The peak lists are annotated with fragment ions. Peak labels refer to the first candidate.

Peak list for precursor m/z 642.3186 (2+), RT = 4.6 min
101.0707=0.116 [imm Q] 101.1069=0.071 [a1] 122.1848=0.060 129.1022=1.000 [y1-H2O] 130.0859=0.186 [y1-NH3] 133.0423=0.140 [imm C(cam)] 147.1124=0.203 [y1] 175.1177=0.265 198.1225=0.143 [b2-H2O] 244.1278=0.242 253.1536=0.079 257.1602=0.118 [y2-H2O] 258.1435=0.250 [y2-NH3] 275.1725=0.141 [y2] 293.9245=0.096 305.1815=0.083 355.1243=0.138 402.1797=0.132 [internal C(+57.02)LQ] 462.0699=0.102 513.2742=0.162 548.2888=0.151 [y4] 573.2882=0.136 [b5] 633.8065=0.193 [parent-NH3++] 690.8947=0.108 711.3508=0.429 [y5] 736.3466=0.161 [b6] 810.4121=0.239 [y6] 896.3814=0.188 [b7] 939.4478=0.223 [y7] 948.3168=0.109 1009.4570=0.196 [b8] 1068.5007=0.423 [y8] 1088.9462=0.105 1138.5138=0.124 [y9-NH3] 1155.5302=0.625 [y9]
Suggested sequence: KSEEVYC(+57.02)LQK
ID confidence: very high, 99%
Not ruled out: n/a
Formula: C55H90N14O19S; Calculated mass: 1282.6227 Da; Explained intensity: 78%; Observed mass: 1282.623 Da; Residues whose order the peaks leave open: none

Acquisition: The protease here was trypsin. Acquired on Orbitrap Fusion Lumos.